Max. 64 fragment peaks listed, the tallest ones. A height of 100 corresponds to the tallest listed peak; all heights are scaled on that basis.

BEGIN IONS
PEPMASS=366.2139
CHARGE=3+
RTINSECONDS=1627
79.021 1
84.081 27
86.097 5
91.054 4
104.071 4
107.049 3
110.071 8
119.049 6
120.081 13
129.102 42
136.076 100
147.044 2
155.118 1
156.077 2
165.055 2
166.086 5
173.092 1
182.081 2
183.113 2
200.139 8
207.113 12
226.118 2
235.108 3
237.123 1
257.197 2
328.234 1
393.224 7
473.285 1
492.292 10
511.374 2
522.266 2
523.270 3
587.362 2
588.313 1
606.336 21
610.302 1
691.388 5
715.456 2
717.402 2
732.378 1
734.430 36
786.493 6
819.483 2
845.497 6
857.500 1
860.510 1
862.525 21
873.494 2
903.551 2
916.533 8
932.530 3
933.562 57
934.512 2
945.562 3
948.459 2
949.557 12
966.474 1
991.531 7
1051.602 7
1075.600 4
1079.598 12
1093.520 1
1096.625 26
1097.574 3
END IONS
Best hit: YAKKNVRAF (99%)
Modified residues: none; Precursor error: +0.9 ppm; Intensity explained: 68%; Cleavages seen: 8 of 8; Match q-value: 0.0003; Neutral mass: 1095.620 Da; Order taken from the database: none
Explained peaks: 136.076 [imm(Y)] | 933.562 [y8] | 734.430 [y6] | 84.081 [imm(K-NH3)] | 1096.625 [p] | 606.336 [y5] | 862.525 [y7] | 120.081 [imm(F)] | 207.113 [a2] | 492.292 [y4] | 200.139 [AK internal] | 916.533 [y8-NH3] | 393.224 [y3] | 845.497 [y7-NH3] | 166.086 [y1] | 235.108 [b2] | 717.402 [y6-NH3] | 257.197 [KK internal] | 328.234 [AKK internal] | 237.123 [y2] | 860.510 [b7] | 473.285 [b4-H2O] | 588.313 [b5-NH3]

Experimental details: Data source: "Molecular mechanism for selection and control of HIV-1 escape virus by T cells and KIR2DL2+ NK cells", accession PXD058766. Species listed for the study: Homo sapiens and Human immunodeficiency virus 1. Sample details: strain: CD4.221-C*12:02; material: B lymphoblastoid cells; treatment: HIV-1 NL4-3 PolV472A infection; genotype: virus Pol V472A mutant; time: 3 days post infection; extract: HLA class I peptides (W6/32 immunoprecipitation); fraction: even fraction pool. The peptides were analyzed without enzymatic digestion. Source instrument: Q Exactive HF.